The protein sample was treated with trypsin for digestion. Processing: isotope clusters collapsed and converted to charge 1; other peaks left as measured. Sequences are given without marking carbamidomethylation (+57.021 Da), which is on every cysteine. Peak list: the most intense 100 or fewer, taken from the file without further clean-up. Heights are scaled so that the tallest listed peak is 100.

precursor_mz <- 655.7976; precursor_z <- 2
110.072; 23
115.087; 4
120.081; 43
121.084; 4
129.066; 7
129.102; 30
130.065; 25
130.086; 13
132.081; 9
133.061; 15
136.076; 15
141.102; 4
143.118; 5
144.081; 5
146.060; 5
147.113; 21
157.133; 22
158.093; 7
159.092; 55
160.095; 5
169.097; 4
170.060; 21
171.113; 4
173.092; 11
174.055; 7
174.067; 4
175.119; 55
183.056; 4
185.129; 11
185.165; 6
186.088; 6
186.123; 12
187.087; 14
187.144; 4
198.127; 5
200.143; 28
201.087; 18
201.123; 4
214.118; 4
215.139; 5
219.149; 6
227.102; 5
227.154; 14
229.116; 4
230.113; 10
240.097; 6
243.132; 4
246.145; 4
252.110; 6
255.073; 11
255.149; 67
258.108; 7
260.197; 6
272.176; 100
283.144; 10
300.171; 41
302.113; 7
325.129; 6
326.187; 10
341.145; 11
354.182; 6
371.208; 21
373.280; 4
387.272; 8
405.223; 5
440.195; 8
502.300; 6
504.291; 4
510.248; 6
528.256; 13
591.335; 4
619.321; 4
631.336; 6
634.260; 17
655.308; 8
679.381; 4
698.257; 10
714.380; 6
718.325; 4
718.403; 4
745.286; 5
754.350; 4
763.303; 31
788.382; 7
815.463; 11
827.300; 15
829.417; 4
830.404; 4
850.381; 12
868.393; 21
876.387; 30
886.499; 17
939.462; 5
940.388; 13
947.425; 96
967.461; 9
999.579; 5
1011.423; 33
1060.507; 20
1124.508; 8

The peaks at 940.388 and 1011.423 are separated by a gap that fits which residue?
Gap of 71.035 observed, consistent with residue mass 71.037 for alanine (A).

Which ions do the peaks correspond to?
m/z 175.119: y1 +R
m/z 698.257: y5
m/z 827.300: y6 +E
m/z 940.388: y7 +I
m/z 1011.423: y8 +A
m/z 1124.508: y9 +L
m/z 300.171: b2 +WL
m/z 371.208: b3 +A
m/z 158.093: y1-17
m/z 634.260: y5-64
m/z 763.303: y6-64
m/z 876.387: y7-64
m/z 947.425: y8-64
m/z 1060.507: y9-64
m/z 272.176: a2
m/z 159.092: imm W
m/z 160.095: imm W M+1

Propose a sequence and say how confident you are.
WLAIECM(+15.99)TDR (prob. 99%)

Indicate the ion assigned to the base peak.
The peak at m/z 272.176 is a2: the first 2 residues (WL), charge 1+, minus CO.

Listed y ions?
y1, y5, y6, y7, y8 and y9.

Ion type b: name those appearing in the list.
b2 and b3.

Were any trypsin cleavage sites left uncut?
No site was missed.